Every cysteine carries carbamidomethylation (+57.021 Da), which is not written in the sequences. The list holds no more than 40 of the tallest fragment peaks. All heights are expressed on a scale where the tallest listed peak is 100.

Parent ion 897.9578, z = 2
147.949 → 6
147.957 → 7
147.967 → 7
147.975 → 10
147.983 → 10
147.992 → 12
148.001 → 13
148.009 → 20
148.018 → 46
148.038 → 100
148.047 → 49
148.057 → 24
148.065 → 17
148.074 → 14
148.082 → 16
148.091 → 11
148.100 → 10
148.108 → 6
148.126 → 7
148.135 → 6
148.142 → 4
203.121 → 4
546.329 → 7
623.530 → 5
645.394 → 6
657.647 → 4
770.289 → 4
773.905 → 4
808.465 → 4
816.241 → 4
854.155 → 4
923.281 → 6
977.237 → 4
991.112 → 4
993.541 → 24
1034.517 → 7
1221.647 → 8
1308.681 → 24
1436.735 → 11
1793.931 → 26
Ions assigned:
203.121 → a2
546.329 → y4
645.394 → y5
773.905 → y13-H2O(2+)
808.465 → y6
993.541 → y8
1221.647 → y10
1308.681 → y11
1436.735 → y12
Likeliest peptide: MVQQSDLGQYVTFLR[Label:13C(6)15N(4)], probability 99%
Modified residues: a heavy SILAC label on R15; Elemental formula: C73[13C]6H125N17[15N]4O24S; Calculated mass: 1793.9010 Da; Matched intensity: 17%; Bonds covered: 7 of 14; Source protein: Alpha-1,3/1,6-mannosyltransferase ALG2 (ALG2, Q9H553); Position in protein: 287-301

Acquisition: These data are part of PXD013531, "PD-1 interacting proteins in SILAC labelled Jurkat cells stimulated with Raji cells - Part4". Sample organism: Homo sapiens. The sample: strain: Jurkat T cells with heavy-labelled Raji B cells; material: PD-1-OST affinity-purified complexes from cell lysate; extract: Strep-Tactin affinity purification. Digested with trypsin. Run on Orbitrap Fusion Lumos. Multiply charged fragments may be listed at their singly charged m/z, since the data were charge-deconvoluted.